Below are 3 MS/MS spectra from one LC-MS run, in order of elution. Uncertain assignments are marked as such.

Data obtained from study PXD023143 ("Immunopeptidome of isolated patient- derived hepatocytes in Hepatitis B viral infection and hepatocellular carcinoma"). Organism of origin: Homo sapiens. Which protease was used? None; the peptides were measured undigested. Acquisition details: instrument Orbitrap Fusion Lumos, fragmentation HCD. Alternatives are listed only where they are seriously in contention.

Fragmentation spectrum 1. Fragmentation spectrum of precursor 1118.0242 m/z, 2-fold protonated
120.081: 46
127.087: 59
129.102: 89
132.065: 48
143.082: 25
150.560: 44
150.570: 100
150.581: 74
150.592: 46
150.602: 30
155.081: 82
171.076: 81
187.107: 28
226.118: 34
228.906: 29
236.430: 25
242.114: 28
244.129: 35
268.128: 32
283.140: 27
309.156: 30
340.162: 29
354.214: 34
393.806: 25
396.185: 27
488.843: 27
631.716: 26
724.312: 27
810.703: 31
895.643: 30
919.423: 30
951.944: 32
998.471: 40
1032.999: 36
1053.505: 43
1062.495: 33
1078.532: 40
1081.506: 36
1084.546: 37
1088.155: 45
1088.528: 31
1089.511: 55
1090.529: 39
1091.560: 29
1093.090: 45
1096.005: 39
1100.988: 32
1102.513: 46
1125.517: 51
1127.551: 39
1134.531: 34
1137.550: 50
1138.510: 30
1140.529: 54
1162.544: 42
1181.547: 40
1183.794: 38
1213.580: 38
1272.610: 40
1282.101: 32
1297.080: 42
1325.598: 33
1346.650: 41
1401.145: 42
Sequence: unidentified
Neutral mass: 2234.034 Da

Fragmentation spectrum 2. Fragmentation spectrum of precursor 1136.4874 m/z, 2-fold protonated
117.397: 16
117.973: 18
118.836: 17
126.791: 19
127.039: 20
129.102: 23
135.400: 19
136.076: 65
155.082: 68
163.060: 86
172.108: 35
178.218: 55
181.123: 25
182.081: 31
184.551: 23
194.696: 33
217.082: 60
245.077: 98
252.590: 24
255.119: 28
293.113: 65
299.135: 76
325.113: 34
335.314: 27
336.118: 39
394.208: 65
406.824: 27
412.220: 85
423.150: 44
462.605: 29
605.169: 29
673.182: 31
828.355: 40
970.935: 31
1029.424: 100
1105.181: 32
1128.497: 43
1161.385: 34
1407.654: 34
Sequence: no confident match
Neutral mass: 2270.960 Da

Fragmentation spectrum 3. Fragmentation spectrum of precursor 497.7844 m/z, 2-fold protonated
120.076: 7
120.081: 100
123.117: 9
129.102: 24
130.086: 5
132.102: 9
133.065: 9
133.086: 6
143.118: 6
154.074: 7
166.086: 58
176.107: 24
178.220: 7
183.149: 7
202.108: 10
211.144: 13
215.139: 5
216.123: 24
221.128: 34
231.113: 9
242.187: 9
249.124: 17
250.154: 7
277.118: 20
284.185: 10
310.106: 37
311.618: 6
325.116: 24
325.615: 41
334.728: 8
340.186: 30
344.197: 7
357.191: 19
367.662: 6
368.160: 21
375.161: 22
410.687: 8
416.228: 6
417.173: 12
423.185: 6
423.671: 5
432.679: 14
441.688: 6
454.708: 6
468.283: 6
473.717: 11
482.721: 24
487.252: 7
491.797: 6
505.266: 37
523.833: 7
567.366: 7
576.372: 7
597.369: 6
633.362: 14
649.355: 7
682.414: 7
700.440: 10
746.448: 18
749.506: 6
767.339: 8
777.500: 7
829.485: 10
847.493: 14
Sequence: FTLKPLEF
Confidence: high
Calculated mass: 993.5535 Da | Intensity explained: 42% | Organism: Homo sapiens | Neutral mass: 993.554 Da | Order taken from the database: P5-L6
Explained peaks:
120.076: 7 [none]
120.081: 100 [imm. F]
123.117: 9 [none]
129.102: 24 [none]
130.086: 5 [none]
132.102: 9 [none]
133.065: 9 [none]
133.086: 6 [none]
143.118: 6 [none]
154.074: 7 [none]
166.086: 58 [y1]
176.107: 24 [none]
178.220: 7 [none]
183.149: 7 [none]
202.108: 10 [none]
211.144: 13 [none]
215.139: 5 [none]
216.123: 24 [none]
221.128: 34 [a2]
231.113: 9 [b2-18]
242.187: 9 [none]
249.124: 17 [b2]
250.154: 7 [none]
277.118: 20 [y2-18]
284.185: 10 [none]
310.106: 37 [none]
311.618: 6 [none]
325.116: 24 [none]
325.615: 41 [none]
334.728: 8 [none]
340.186: 30 [int PLE]
344.197: 7 [b3-18]
357.191: 19 [none]
367.662: 6 [none]
368.160: 21 [none]
375.161: 22 [none]
410.687: 8 [none]
416.228: 6 [none]
417.173: 12 [none]
423.185: 6 [none]
423.671: 5 [none]
432.679: 14 [none]
441.688: 6 [none]
454.708: 6 [none]
468.283: 6 [int KPLE]
473.717: 11 [none]
482.721: 24 [none]
487.252: 7 [y4-18]
491.797: 6 [none]
505.266: 37 [y4]
523.833: 7 [none]
567.366: 7 [none]
576.372: 7 [none]
597.369: 6 [none]
633.362: 14 [y5]
649.355: 7 [none]
682.414: 7 [none]
700.440: 10 [b6]
746.448: 18 [y6]
749.506: 6 [none]
767.339: 8 [none]
777.500: 7 [none]
829.485: 10 [b7]
847.493: 14 [y7]